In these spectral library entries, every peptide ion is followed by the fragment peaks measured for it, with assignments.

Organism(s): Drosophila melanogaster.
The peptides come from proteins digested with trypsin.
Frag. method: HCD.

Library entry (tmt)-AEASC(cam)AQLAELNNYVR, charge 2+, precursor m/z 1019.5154
    100.765   0.07
    106.124   0.08
    106.126   0.13
    119.372   0.07
    120.748   0.09
    133.043   0.11 "immonium C(cam)"
    134.826   0.07
    136.076   0.19 "immonium Y"
    138.613   0.10
    152.689   0.07
    160.759   0.11
    175.119   0.65 "y1"
    176.160   0.07
    185.128   0.13 "int LA"
    186.153   0.08
    188.160   0.19
    188.669   0.08
    197.128   0.09
    200.103   0.15 "int AQ"
    201.087   0.15 "int EA"
    214.155   0.11 "int QL-CO"
    224.531   0.08
    228.098   0.08
    229.093   0.13 "int NN"
    230.170   1.00 "whole tag"
    230.176   0.13
    232.075   0.09 "int C(cam)A"
    235.144   0.13
    242.150   0.08 "int QL"
    248.070   0.13 "int SC(cam)"
    250.118   0.14
    257.161   0.10 "y2-NH3"
    270.108   0.08
    273.212   0.44 "a1"
    274.187   0.09 "y2"
    296.160   0.08
    301.097   0.08
    301.207   0.40 "b1"
    301.971   0.14
    304.117   0.07
    360.134   0.13 "int C(cam)AQ"
    392.156   0.11 "int NNY"
    402.255   0.26 "a2"
    428.655   0.07
    430.250   0.55 "b2"
    434.368   0.07
    501.288   0.23 "b3"
    534.266   0.10 "y4-NH3"
    560.324   0.08 "a4"
    570.308   0.08 "b4-H2O"
    588.319   0.20 "b4"
    657.339   0.12
    720.355   0.18 "a5"
    748.351   0.28 "b5"
    778.421   0.12 "y6"
    779.420   0.13
    791.093   0.08
    791.145   0.09
    819.390   0.19 "b6"
    836.415   0.13
    947.445   0.20 "b7"
    1575.211   0.08
    1981.678   0.08
    1985.860   0.08
Confidence in the match: 0.99

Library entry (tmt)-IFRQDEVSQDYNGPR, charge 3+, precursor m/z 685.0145
    112.087   0.15 "immonium R-NH3"
    115.087   0.16
    120.081   0.17 "immonium F"
    136.076   0.43 "immonium Y"
    140.082   0.10
    158.093   0.15 "y1-NH3"
    175.119   0.18 "y1"
    215.114   0.08
    216.098   0.10 "int SQ"
    230.171   0.34 "whole tag"
    244.093   0.11 "int QD"
    255.146   0.31 "y2-NH3"
    272.172   0.12 "y2"
    287.151   0.11
    312.167   0.27 "y3-NH3"
    315.260   0.12 "a1"
    323.716   0.17 "b3^2+"
    329.194   0.16 "y3"
    331.125   0.11 "int SQD"
    343.255   0.27 "b1"
    409.184   0.10
    409.267   0.24
    426.210   0.17 "y4-NH3"
    443.237   0.12 "y4"
    445.259   0.88 "b5^2+"
    490.324   0.24 "b2"
    495.783   0.21
    507.350   0.09
    509.781   0.36 "b6^2+"
    545.318   0.10
    559.315   0.14 "b7^2+"
    589.274   0.09 "y5-NH3"
    593.826   0.08 "b8-H2O^2+"
    602.831   0.12 "b8^2+"
    606.300   0.89 "y5"
    611.344   0.08
    629.398   0.26 "b3-NH3"
    646.425   0.09 "b3"
    652.863   0.09
    666.860   0.13 "b9^2+"
    679.341   0.08 "parent-NH3^3+"
    688.382   0.09
    715.861   0.08 "b10-NH3^2+"
    721.328   0.24 "y6"
    724.374   1.00 "b10^2+"
    734.395   0.08
    735.392   0.09
    757.457   0.10 "b4-NH3"
    793.431   0.10
    832.361   0.09 "y7-NH3"
    849.387   0.15 "y7"
    862.928   0.08 "b12^2+"
    872.485   0.31 "b5-NH3"
    936.419   0.52 "y8"
    940.951   0.08
    947.958   0.08
    948.457   0.18
    949.463   0.22
    949.962   0.29
    1001.528   0.19 "b6-NH3"
    1035.488   0.21 "y9"
    1164.531   0.25 "y10"
    1279.558   0.08 "y11"
    1293.623   0.08
Confidence in the match: 0.99

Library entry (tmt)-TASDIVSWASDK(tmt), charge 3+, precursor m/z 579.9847
    110.072   0.06
    115.050   0.03
    120.081   1.00
    132.081   0.09
    136.076   0.04
    147.113   0.11
    159.092   0.68 "immonium W"
    169.134   0.04
    175.119   0.05
    183.113   0.03
    187.087   0.04
    187.144   0.07
    195.077   0.03
    201.124   0.03 "int DI-CO"
    212.103   0.25
    217.098   0.03
    219.149   0.04
    229.094   0.03
    229.119   0.03 "int DI"
    230.170   0.29 "whole tag"
    246.124   0.08 "int SW-CO"
    248.181   0.03
    260.197   0.06
    262.119   0.07
    274.119   0.06 "int SW"
    292.093   0.03
    309.120   0.03
    315.260   0.04
    325.187   0.06 "y4^2+"
    326.147   0.03
    331.219   0.03 "b1"
    343.162   0.03
    343.255   0.08
    357.214   0.03
    374.241   0.03
    376.276   0.31 "y1"
    402.254   0.04 "b2"
    430.287   0.08
    454.268   0.03
    471.294   0.16
    489.289   0.03 "b3"
    491.303   0.09 "y2"
    499.309   0.04
    517.320   0.10
    578.336   0.36 "y3"
    585.337   0.05
    604.315   0.83 "b4"
    618.367   0.18
    628.353   0.04
    631.363   0.03 "y4-H2O"
    646.362   0.62
    649.373   0.24 "y4"
    689.403   0.04 "a5"
    699.383   0.05 "b5-H2O"
    717.400   0.45 "b5"
    765.436   0.13
    793.431   0.35
    816.468   0.12 "b6"
    835.453   0.03 "y5"
    846.446   0.07
    885.488   0.18 "b7-H2O"
    892.502   0.05
    903.501   0.09 "b7"
    922.483   0.05 "y6"
Confidence in the match: 0.99

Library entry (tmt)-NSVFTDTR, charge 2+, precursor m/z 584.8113
    102.055   0.03
    106.119   0.03
    106.121   0.05
    112.087   0.07 "immonium R-NH3"
    115.087   0.05
    116.071   0.10
    116.851   0.03
    120.081   0.25 "immonium F"
    125.082   0.03
    136.076   0.06
    138.605   0.05
    143.118   0.03
    144.077   0.08
    158.093   0.24 "y1-NH3"
    160.751   0.04
    175.119   0.43 "y1"
    186.088   0.05
    187.108   0.03 "int SV"
    188.160   0.07
    189.087   0.04 "int TD-CO"
    198.088   0.03
    201.170   0.03
    215.114   0.03
    217.082   0.07 "int TD"
    230.170   0.45 "whole tag"
    230.177   0.06
    232.141   0.09
    241.130   0.06
    242.114   0.04
    242.642   0.03
    248.181   0.12
    258.156   0.03 "y2-H2O"
    259.140   0.17 "y2-NH3"
    271.665   0.03
    276.167   1.00 "y2"
    276.175   0.05
    301.348   0.03
    303.177   0.04
    316.218   0.07 "a1"
    344.213   0.18 "b1"
    374.168   0.03 "y3-NH3"
    376.276   0.04
    403.249   0.13 "a2"
    413.235   0.03 "b2-H2O"
    431.245   0.31 "b2"
    451.356   0.03
    453.418   0.03
    502.318   0.11 "a3"
    512.304   0.04 "b3-H2O"
    530.314   0.19 "b3"
    533.043   0.03
    533.260   0.03
    590.284   0.04
    636.310   0.07
    649.388   0.03 "a4"
    659.214   0.03
    677.383   0.07 "b4"
    832.247   0.03
    876.426   0.03 "b6-NH3"
    893.457   0.07 "b6"
    946.073   0.03
    1010.494   0.03
    1030.124   0.03
    1203.381   0.03
Confidence in the match: 0.99